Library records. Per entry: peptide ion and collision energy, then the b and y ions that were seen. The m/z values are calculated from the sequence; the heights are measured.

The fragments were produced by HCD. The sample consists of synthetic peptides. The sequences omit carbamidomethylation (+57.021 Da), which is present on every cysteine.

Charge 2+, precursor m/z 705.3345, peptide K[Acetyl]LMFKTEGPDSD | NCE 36
134.0448	11	y1
221.0768	29	y2
284.1969	100	b2
415.2374	46	b3
433.1565	30	y4
490.1780	30	y5
720.2682	12	y7
848.3632	33	y8
920.4910	8	b7
977.5125	23	b8
995.4316	30	y9
1126.4722	47	y10
1189.5922	8	b10
1239.5562	11	y11

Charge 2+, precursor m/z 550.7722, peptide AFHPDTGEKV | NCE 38
118.0863	4	y1
219.1128	3	b2
246.1812	31	y2
356.1717	100	b3
373.1900	3	y7^2
375.2238	3	y3
432.2453	6	y4
441.7194	7	y8^2
453.2245	2	b4
533.2930	28	y5
568.2514	6	b5
648.3199	11	y6
669.2991	3	b6
726.3206	10	b7
745.3727	60	y7
855.3632	15	b8
882.4316	6	y8

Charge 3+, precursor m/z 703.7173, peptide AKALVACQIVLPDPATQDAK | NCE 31
147.1128	4	y1
200.1394	6	b2
218.1499	8	y2
333.1768	1	y3
357.7020	2	b7^2
365.6901	17	y7^2
384.2605	2	b4
421.7313	7	b8^2
461.2354	4	y4
471.7300	24	y9^2
478.2733	8	b9^2
483.3289	12	b5
527.8075	1	b10^2
528.2720	6	y10^2
554.3661	6	b6
562.2831	11	y5
633.3203	5	y6
714.3967	5	b7
730.3730	100	y7
842.4553	22	b8
845.4000	12	y8
942.4527	95	y9
955.5394	36	b9
1054.6078	25	b10
1055.5367	24	y10
1154.6052	7	y11
1167.6918	9	b11